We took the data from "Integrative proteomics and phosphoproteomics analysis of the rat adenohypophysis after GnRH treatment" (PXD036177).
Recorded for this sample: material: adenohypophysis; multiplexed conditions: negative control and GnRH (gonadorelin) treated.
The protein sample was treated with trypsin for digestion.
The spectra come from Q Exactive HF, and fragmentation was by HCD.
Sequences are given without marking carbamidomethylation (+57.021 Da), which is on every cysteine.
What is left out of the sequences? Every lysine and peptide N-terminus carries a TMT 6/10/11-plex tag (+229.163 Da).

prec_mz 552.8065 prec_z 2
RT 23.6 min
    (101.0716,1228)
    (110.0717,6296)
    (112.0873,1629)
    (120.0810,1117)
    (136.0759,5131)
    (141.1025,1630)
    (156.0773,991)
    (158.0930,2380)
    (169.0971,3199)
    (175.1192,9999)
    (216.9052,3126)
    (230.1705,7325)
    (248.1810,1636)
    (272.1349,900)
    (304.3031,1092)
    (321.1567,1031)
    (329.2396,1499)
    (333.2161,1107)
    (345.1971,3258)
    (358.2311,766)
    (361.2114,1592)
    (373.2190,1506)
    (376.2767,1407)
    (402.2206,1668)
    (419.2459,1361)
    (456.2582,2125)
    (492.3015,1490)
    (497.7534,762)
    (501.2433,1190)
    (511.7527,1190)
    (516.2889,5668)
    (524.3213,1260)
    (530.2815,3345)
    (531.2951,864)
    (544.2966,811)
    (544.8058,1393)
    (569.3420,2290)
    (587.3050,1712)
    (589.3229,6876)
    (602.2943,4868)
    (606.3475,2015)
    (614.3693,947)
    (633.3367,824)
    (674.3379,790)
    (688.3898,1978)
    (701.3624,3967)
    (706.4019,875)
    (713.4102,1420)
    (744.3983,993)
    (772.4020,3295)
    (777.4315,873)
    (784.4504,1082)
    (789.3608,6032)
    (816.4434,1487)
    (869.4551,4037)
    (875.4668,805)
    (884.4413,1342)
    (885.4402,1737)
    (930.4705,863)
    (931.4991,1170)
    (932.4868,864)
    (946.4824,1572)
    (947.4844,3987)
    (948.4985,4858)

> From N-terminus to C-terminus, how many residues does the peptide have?
It has 7 residues.

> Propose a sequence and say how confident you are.
MIDVQNR (confidence 95%)

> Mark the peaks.
101.0716 -> immonium Q, 112.0873 -> immonium R-NH3, 158.0930 -> y1-NH3, 175.1192 -> y1, 230.1705 -> cleaved tag, 272.1349 -> y2-NH3, 333.2161 -> a1, 361.2114 -> b1, 516.2889 -> y4, 544.2966 -> precursor-NH3 2+, 589.3229 -> b3, 688.3898 -> b4, 744.3983 -> y6, 816.4434 -> b5

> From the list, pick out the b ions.
b1, b3, b4 and b5.

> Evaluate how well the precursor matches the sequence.
The calculated m/z is 552.8053, so the error is +2.2 ppm.

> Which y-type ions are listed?
y1, y4 and y6.